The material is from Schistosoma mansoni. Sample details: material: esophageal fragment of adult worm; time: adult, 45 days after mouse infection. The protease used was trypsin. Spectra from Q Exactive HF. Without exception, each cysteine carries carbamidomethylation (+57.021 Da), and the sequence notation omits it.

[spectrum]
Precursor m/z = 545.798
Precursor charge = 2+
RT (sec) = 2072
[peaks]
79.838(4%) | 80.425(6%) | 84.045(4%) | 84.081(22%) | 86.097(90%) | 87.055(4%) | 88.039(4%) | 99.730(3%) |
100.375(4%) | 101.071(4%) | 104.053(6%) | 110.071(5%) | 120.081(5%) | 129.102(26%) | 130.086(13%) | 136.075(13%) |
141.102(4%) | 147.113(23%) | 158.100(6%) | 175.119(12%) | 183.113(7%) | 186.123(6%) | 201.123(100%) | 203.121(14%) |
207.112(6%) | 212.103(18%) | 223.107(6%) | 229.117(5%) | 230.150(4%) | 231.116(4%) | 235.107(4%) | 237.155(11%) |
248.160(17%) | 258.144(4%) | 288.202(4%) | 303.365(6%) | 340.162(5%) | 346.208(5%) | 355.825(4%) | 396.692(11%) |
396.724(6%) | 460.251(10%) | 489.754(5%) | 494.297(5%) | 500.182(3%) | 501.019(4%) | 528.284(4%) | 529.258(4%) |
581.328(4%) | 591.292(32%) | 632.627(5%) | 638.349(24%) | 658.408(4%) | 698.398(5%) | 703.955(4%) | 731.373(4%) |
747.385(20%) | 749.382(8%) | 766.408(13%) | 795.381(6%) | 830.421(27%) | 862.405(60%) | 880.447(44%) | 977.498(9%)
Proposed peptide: LPNQGSFVTK
Chance of being right: 99%
Mods: none
Bond coverage: 8 of 9
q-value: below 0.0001
Fragment matches: 84.045 = imm. Q-NH3, 84.081 = imm. K-NH3, 86.097 = imm. L/I, 87.055 = imm. N, 101.071 = imm. Q, 120.081 = imm. F, 129.102 = y_1-H2O, 130.086 = y_1-NH3, 147.113 = y_1, 230.150 = y_2-H2O, 248.160 = y_2, 340.162 = internal PNQ, 494.297 = y_4, 581.328 = y_5, 638.349 = y_6, 749.382 = y_7-NH3, 766.408 = y_7, 880.447 = y_8, 977.498 = y_9